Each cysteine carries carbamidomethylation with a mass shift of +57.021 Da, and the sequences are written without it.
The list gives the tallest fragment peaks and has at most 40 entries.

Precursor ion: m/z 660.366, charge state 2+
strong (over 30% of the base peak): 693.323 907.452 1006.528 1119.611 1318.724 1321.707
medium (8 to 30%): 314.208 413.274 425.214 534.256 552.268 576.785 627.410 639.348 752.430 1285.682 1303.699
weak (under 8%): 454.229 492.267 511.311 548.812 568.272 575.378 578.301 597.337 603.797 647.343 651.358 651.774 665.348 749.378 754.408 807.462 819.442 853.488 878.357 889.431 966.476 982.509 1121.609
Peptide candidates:
1) SILVK[hydroxyisobutyryl]DTQAMK, probable
Modifications: hydroxyisobutyrylation on K5; Calculated monoisotopic mass: 1318.7166 Da; Bonds covered: 5 of 10; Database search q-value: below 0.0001; Residues whose order the peaks leave open: S1-I2, T7-K11
What each peak is:
b3+: 314.208
b4+: 413.274
y7++: 454.229
y5+: 578.301
b5+: 627.410
precursor-H2O++: 651.358
y6+: 693.323
y7-H2O+: 889.431
y7+: 907.452
y8+: 1006.528
y9+: 1119.611

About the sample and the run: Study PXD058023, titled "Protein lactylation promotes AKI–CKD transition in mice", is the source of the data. Derived from Mus musculus. The study asks whether protein lactylation drives the transition from acute kidney injury to chronic kidney disease in mice. Severe and moderate ischemic AKI models (35 or 25 min bilateral renal ischemia) were compared, and the lactylome of kidney tissue was profiled over time after injury. The sample: material: kidney. Protein digestion was performed with trypsin. Spectra from timsTOF Pro. The software merged each recognised isotope cluster into one peak at charge 1.